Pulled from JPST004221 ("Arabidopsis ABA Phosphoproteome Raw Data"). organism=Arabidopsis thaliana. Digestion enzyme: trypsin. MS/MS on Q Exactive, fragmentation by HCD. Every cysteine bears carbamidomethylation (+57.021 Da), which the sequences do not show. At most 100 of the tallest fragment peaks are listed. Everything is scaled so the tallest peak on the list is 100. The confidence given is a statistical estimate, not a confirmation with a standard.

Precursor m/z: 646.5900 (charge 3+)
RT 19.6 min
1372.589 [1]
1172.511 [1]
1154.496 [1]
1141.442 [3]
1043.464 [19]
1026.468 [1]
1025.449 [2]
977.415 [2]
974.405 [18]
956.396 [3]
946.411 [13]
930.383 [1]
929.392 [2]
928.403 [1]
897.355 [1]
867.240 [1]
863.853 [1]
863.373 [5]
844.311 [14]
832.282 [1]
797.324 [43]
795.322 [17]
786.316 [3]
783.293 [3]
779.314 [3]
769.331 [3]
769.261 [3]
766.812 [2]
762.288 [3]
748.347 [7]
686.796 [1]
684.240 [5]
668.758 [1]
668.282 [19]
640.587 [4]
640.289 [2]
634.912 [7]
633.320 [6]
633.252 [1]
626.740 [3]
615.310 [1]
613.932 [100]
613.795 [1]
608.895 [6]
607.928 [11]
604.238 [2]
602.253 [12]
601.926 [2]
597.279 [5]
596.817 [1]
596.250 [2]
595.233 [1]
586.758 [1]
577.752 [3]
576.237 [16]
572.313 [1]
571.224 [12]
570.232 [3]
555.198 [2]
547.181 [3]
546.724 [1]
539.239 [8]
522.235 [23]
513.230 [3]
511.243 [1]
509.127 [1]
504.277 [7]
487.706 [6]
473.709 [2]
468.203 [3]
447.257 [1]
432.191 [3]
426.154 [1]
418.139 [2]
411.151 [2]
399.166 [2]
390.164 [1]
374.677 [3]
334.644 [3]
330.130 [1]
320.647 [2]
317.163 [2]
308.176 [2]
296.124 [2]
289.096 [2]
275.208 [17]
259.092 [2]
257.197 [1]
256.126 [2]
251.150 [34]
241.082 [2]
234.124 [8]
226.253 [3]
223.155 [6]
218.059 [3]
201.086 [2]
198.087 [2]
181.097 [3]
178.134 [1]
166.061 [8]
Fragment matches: 275.208 = y2, 447.257 = y4, 504.277 = y5, 633.320 = y6, 317.163 = y6++, 748.347 = y7, 374.677 = y7++, 863.373 = y8, 432.191 = y8++, 1141.442 = y10, 571.224 = y10++, 844.311 = y15++, 608.895 = y16+++, 251.150 = b2, 308.176 = b3, 468.203 = b4, 539.239 = b5, 668.282 = b6, 334.644 = b6++, 797.324 = b7, 399.166 = b7++, 832.282 = b15++, 257.197 = y2-H2O, 615.310 = y6-H2O, 946.411 = y9-H3PO4, 473.709 = y9-H3PO4++, 1043.464 = y10-H3PO4, 522.235 = y10-H3PO4++, 1172.511 = y11-H3PO4, 586.758 = y11-H3PO4++, 626.740 = y11-H2O++, 1372.589 = y13-H3PO4, 686.796 = y13-H3PO4++, 766.812 = y14-H3PO4++, 795.322 = y15-H3PO4++, 863.853 = y16-H3PO4++, 779.314 = b7-H2O, 390.164 = b7-H2O++, 977.415 = b9-H3PO4, 546.724 = b10-H3PO4++, 604.238 = b11-H3PO4++, 668.758 = b12-H3PO4++, 783.293 = b15-H3PO4++, 223.155 = a2, 511.243 = a5, 640.289 = a6, 769.331 = a7, 613.932 = parent-H3PO4+++, 640.587 = parent-H2O+++, 201.086 = internal AE, 218.059 = internal GC, 241.082 = internal EE-H2O, 259.092 = internal EE, 289.096 = internal GCA, 330.130 = internal AEE, 418.139 = internal GCAE, 426.154 = internal HGCA, 509.127 = internal PT[+79.9663]DD
Candidate: LHGCAEEPT[+79.9663]DDEGGDKK (almost certain)
Molecular formula: C74H117N22O35PS
Calculated monoisotopic mass: 1936.7510 Da
Error: -1.5 ppm
Bond coverage: 13 of 16
Precursor neutral mass: 1936.748 Da